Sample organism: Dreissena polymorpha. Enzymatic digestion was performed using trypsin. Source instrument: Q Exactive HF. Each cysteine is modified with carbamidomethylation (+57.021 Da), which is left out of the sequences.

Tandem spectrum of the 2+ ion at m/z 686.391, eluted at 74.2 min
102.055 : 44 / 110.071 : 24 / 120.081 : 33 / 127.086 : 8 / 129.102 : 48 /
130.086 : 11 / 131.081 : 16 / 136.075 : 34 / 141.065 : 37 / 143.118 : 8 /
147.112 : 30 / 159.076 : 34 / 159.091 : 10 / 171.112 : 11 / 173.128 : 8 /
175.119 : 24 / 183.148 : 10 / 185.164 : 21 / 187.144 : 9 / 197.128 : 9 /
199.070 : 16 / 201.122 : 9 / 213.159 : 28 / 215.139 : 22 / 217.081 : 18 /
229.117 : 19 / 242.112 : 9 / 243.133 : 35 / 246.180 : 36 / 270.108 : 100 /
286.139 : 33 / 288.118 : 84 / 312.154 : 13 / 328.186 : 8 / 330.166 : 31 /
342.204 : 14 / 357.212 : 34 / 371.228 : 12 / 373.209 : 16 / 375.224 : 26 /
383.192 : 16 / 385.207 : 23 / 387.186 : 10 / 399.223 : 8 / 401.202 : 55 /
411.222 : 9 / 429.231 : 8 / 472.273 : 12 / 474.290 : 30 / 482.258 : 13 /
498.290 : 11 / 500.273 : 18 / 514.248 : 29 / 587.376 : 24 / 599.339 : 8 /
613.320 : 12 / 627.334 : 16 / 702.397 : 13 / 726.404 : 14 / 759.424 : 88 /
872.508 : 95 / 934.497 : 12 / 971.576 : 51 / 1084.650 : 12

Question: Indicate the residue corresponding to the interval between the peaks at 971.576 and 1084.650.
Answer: The gap comes to 113.074. The residue that fits is leucine or isoleucine (L/I), residue mass 113.084.

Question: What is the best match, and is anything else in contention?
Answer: ASELVLGDIVEVK
Confidence in the match: very strong

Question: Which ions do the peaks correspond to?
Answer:
270.108: b3-H2O
872.508: y8
759.424: y7
288.118: b3
401.202: b4
971.576: y9
129.102: y1-H2O
102.055: immonium E
141.065: b2-H2O
246.180: y2
243.133: internal EL
357.212: y3-H2O
159.076: b2
286.139: internal LGD
330.166: internal SEL
474.290: y4
147.112: y1
213.159: internal LV
375.224: y3
587.376: y5
385.207: internal VLGD
215.139: internal EL-CO
185.164: internal LV-CO
229.117: internal DI
217.081: internal SE
500.273: b5
373.209: a4
383.192: b4-H2O
131.081: a2
199.070: internal SE-H2O
342.204: internal ELV
482.258: b5-H2O
312.154: internal SEL-H2O
702.397: y6
472.273: a5
1084.650: y10
171.112: internal LG
130.086: y1-NH3
201.122: internal DI-CO
429.231: internal SELV
399.223: internal LGDI
143.118: internal LG-CO
328.186: internal DIV